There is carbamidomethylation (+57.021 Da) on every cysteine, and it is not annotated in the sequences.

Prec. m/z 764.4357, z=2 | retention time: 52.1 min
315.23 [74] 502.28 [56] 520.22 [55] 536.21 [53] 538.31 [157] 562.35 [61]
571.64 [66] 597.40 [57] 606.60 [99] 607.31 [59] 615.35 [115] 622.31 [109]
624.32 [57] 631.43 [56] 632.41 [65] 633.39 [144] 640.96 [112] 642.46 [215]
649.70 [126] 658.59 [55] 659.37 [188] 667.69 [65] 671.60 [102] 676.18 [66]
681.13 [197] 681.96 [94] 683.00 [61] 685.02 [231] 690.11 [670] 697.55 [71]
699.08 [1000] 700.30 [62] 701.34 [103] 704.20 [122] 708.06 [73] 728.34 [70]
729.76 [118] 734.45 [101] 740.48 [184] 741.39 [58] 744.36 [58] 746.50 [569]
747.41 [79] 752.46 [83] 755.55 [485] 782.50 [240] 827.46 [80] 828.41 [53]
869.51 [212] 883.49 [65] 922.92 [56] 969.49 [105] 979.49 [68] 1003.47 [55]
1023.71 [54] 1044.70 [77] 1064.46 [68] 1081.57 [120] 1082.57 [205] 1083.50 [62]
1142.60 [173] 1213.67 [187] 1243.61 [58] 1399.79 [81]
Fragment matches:
* 699.08 = b13 2+
* 690.11 = b13-H2O 2+
* 746.50 = y7
* 755.55 = p-H2O 2+
* 782.50 = b7
* 642.46 = b12 2+
* 869.51 = b8
* 659.37 = y6
* 1213.67 = y11
* 1081.57 = b10
* 1399.79 = y13
* 747.41 = y7 13C
* 315.23 = b3
* 728.34 = y7-H2O
* 562.35 = y5
* 607.31 = y11 2+
Shortlist:
1. KSVPKEISPDTTLL	confident, 99%
Mods: none
Calculated mass: 1526.8556 Da
Error: +0.8 ppm
Intensity explained: 49%
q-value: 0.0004
From protein: Biglycan (BGN, P21810)
Protein's organism: Homo sapiens
Order not fixed by the main ion series: S2-V3, P4-I7

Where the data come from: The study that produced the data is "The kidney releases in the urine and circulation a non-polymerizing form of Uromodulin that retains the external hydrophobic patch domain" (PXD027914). The sample is from Homo sapiens. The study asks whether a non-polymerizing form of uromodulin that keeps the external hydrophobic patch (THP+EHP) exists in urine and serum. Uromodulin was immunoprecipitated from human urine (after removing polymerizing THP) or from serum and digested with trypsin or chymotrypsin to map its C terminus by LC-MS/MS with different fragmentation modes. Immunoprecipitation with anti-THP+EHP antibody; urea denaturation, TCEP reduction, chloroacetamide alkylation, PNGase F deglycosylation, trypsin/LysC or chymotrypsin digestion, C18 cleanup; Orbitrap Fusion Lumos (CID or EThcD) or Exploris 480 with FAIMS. Protein cleavage by chymotrypsin. For these spectra the fragmentation method was CID. Expect fragment mass errors of up to 0.5 m/z.